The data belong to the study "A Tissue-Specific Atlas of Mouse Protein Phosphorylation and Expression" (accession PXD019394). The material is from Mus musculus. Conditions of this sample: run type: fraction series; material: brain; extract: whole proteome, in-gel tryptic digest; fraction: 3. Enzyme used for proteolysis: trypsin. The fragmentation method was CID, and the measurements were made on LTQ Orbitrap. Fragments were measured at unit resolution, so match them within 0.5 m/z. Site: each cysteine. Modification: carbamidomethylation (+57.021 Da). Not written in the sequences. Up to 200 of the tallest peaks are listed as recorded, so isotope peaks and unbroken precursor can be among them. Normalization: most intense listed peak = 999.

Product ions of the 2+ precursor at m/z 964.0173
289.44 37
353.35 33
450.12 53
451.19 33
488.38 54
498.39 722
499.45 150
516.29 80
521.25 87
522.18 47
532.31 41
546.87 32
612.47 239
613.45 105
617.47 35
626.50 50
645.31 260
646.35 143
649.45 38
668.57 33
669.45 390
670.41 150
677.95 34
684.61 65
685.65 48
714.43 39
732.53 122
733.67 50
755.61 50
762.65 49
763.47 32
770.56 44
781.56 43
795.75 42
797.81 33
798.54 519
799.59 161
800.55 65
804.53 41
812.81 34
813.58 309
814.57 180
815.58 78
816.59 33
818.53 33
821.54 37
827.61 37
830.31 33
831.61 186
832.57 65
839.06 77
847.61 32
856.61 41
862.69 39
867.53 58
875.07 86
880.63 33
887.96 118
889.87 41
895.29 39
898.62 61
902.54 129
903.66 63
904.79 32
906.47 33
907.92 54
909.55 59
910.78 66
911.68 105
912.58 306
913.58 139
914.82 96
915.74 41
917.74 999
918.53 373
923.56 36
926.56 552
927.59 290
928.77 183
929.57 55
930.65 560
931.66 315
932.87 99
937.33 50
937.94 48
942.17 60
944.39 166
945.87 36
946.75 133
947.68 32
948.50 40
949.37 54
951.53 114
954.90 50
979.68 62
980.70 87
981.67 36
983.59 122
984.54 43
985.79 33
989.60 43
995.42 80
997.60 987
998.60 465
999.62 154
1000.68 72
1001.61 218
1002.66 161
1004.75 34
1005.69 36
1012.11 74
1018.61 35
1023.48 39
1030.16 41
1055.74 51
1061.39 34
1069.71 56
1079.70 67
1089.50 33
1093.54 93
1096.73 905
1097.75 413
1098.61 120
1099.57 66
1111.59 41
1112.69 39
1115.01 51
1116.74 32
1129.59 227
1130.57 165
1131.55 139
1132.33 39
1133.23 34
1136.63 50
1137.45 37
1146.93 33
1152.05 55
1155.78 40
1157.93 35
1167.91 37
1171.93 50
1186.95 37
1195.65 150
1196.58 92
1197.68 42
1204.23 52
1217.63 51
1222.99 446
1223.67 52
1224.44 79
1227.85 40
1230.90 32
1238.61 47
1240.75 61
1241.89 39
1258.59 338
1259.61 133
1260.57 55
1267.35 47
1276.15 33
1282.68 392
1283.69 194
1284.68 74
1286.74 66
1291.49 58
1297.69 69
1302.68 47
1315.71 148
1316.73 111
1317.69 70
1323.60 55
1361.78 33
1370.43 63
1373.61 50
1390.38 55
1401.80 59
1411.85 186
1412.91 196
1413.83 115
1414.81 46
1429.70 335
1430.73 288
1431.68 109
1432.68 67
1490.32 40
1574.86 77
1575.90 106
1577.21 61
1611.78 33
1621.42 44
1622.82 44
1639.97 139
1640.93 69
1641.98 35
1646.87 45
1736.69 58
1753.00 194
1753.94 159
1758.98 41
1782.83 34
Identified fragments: 498.39 [y4] | 612.47 [y5 +N] | 669.45 [y6 +G] | 798.54 [y7 +E] | 926.56 [y8 +Q] | 997.60 [y9 +A] | 1096.73 [y10 +V] | 1195.65 [y11 +V] | 1282.68 [y12 +S] | 1411.85 [y13 +E] | 1574.86 [y14 +Y] | 1758.98 [y16 +LA] | 353.35 [b4] | 516.29 [b5 +Y] | 645.31 [b6 +E] | 732.53 [b7 +S] | 831.61 [b8 +V] | 930.65 [b9 +V] | 1001.61 [b10 +A] | 1129.59 [b11 +Q] | 1258.59 [b12 +E] | 1315.71 [b13 +G] | 1429.70 [b14 +N] | 1639.97 [b16 +PI] | 1753.00 [b17 +L] | 909.55 [y8-NH3] | 979.68 [y9-H2O] | 714.43 [b7-H2O] | 912.58 [b9-H2O] | 983.59 [b10-H2O] | 1111.59 [b11-H2O] | 1240.75 [b12-H2O] | 1297.69 [b13-H2O] | 1622.82 [b16-NH3] | 488.38 [a5] | 617.47 [a6] | 902.54 [a9] | 613.45 [y5 isotope] | 646.35 [b6 isotope] | 670.41 [y6 isotope] | 733.67 [b7 isotope] | 799.59 [y7 isotope] | 832.57 [b8 isotope] | 913.58 [b9-H2O isotope] | 927.59 [y8 isotope] | 931.66 [b9 isotope] | 984.54 [b10-H2O isotope] | 998.60 [y9 isotope] | 1002.66 [b10 isotope] | 1097.75 [y10 isotope] | 1130.57 [b11 isotope] | 1196.58 [y11 isotope] | 1241.89 [b12-H2O isotope] | 1259.61 [b12 isotope] | 1283.69 [y12 isotope] | 1316.73 [b13 isotope] | 1430.73 [b14 isotope] | 1640.93 [b16 isotope] | 1753.94 [b17 isotope]
Proposed sequence: PALAYESVVAQEGNPILR (confident)
Modified residues: none | Chemical formula: C86H139N23O27 | Bond coverage: 14 of 17 | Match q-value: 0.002 | Taxon: Mus musculus | Residues whose order the peaks leave open: P1-A2, L3-A4, P15-I16